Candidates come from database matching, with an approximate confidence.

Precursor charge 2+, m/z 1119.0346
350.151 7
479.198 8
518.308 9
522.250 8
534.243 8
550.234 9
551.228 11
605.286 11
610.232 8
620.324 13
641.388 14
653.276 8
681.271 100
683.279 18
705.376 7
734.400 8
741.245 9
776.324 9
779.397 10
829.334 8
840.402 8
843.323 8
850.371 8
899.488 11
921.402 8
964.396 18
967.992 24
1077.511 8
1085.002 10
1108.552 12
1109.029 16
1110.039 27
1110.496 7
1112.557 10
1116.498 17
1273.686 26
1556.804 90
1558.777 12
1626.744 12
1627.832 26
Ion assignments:
  350.151 b3+
  479.198 b4+
  610.232 b5+
  653.276 a6+
  681.271 b6+
  734.400 y6+
  964.396 b9+
  1110.039 p-H2O++
  1273.686 y11+
  1556.804 y14+
  1627.832 y15+
Candidates:
1. MAFEMAPADPTLDLNMQLTK (confidence 90%)
Monoisotopic mass: 2236.0578 Da; Matched intensity: 51%; Order not shown by the fragments: M1-F3, P7-D9, P10-L14, N15-K20

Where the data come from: The material is from Arabidopsis thaliana. The proteins were cleaved with trypsin. Which instrument? maXis.